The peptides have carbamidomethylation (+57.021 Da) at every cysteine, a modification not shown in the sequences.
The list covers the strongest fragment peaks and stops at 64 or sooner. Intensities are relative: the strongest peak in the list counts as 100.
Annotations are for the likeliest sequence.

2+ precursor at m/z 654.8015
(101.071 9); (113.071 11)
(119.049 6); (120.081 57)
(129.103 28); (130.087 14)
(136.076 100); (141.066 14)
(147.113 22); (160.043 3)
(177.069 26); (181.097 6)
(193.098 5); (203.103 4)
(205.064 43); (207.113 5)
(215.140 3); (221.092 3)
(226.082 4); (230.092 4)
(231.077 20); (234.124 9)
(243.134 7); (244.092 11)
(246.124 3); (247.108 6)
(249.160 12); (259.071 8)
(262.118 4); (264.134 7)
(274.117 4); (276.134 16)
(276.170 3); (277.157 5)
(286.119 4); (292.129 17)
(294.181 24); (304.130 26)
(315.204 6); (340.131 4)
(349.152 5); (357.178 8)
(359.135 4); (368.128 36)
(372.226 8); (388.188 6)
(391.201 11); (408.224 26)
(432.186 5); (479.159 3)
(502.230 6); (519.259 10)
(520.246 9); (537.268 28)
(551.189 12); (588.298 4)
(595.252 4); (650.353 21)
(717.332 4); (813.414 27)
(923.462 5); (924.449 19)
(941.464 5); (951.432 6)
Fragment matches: y1 at 147.113, y2 at 294.181, y3 at 408.224, y4 at 537.268, y5 at 650.353, y6 at 813.414, b2 at 205.064, b3 at 368.128, y1-H2O at 129.103, y1-NH3 at 130.087, y2-H2O at 276.170, y2-NH3 at 277.157, y3-NH3 at 391.201, y4-H2O at 519.259, y7-H2O at 923.462, y7-NH3 at 924.449, b2-CH4SO at 141.066, b3-CH4SO at 304.130, b4-CH4SO at 432.186, b4-NH3 at 479.159, b5-CH4SO at 595.252, a2 at 177.069, a3 at 340.131, internal GY-CO at 193.098, internal IE-CO at 215.140, internal GY at 221.092, internal EN-H2O at 226.082, internal NF-CO at 234.124, internal IE at 243.134, internal EN at 244.092, internal NF at 262.118, internal YQ-CO at 264.134, internal YQ at 292.129, internal GYQ at 349.152, internal IEN at 357.178, immonium Q at 101.071, immonium F at 120.081, immonium Y at 136.076
Match: M(ox)GYQYIENFK
Match probability: 99%
Mods: oxidation on M1 | Calculated mass: 1307.5856 Da | Error: +2.2 ppm | Backbone bonds with an ion: 8 of 9 | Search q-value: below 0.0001 | Source protein: Cytoplasmic filament protein A (cfpA, Q9RR47) | Residues: 354-363 | Neutral mass: 1307.588 Da | Order not shown by the fragments: M1-G2

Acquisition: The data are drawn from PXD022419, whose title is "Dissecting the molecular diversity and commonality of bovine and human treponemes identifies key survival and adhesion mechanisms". Recorded for this sample: material: cell pellet. The peptides come from proteins digested with trypsin. Source instrument: Q Exactive.